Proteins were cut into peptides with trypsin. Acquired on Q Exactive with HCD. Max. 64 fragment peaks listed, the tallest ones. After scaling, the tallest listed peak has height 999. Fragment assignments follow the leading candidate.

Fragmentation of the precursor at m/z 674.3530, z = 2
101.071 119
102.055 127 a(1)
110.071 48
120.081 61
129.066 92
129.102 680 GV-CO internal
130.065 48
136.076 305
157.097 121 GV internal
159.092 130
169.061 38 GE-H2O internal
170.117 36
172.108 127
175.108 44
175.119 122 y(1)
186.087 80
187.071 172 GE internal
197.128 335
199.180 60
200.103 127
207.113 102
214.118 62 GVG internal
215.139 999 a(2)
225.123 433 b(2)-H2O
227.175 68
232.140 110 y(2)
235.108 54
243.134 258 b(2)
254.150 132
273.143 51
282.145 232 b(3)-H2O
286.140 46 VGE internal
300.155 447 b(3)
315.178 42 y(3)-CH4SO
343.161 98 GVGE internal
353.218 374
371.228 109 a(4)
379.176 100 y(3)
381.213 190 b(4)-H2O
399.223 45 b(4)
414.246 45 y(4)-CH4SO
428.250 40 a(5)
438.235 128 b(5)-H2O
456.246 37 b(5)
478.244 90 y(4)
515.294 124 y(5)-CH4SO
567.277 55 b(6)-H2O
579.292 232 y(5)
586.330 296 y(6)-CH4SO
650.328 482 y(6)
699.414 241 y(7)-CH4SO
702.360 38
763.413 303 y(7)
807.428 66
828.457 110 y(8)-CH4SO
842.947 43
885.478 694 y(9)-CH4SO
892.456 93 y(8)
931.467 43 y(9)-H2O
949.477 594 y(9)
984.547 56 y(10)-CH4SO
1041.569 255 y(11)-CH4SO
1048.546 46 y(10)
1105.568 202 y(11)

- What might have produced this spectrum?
  EIGVGEIATVM[+15.9949]GR 99%

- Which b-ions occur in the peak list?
  b2, b3, b4 and b5.

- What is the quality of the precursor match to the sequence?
  Error +3.7 ppm vs. calculated m/z 674.3505.

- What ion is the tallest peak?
  m/z 215.139 represents a(2), namely the first 2 residues (EI), charge 1+, minus CO.

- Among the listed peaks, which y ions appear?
  y1, y2, y3, y4, y5, y6, y7, y8, y9, y10 and y11.